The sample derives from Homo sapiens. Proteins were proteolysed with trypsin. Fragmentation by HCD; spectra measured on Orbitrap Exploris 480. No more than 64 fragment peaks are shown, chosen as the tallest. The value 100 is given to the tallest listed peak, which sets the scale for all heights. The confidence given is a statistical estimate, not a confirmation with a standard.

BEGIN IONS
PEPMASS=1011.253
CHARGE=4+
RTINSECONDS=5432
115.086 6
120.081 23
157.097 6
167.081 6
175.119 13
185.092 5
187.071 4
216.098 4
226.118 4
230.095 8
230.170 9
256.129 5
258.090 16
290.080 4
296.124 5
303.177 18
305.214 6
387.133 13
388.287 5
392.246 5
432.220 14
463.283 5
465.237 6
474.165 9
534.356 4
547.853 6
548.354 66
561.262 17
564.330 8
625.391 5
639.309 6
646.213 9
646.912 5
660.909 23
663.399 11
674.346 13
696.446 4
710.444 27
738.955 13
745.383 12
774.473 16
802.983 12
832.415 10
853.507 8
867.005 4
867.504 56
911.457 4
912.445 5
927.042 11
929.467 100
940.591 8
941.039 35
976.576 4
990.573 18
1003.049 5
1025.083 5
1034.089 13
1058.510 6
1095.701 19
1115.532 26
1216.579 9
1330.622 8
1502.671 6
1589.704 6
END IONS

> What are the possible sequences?
[TMTpro]-SATVK[TMTpro]PGAVGAGEFVSPC[Carbamidomethyl]ESGDNTGEPSALEEQR
Confidence: almost certain

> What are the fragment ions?
120.081 (Imm-F) | 157.097 (VG internal) | 167.081 (SP-H2O internal) | 175.119 (y1) | 185.092 (SP internal) | 187.071 (GE internal) | 216.098 (NT internal) | 226.118 (PGA internal) | 230.095 (PC[Carbamidomethyl]-CO internal) | 256.129 (PSA internal) | 258.090 (PC[Carbamidomethyl] internal) | 290.080 (C[Carbamidomethyl]E internal) | 303.177 (y2) | 305.214 (whole tag) | 387.133 (PC[Carbamidomethyl]E internal) | 392.246 (b1) | 432.220 (y3) | 463.283 (b2) | 465.237 (y8++) | 474.165 (SPC[Carbamidomethyl]E internal) | 548.354 (b5++) | 561.262 (y4) | 564.330 (b3) | 625.391 (b7++) | 646.213 (PC[Carbamidomethyl]ESGD internal) | 660.909 (b8++) | 663.399 (b4) | 674.346 (y5) | 710.444 (b9++) | 738.955 (b10++) | 745.383 (y6) | 774.473 (b11++) | 802.983 (b12++) | 832.415 (y7) | 867.504 (b13++) | 911.457 (y8-H2O) | 912.445 (y8-NH3) | 929.467 (y8) | 941.039 (b14++) | 990.573 (b15++) | 1025.083 (b16-H2O++) | 1034.089 (b16++) | 1058.510 (y9) | 1095.701 (b5) | 1115.532 (y10) | 1216.579 (y11) | 1330.622 (y12) | 1502.671 (y14) | 1589.704 (y15)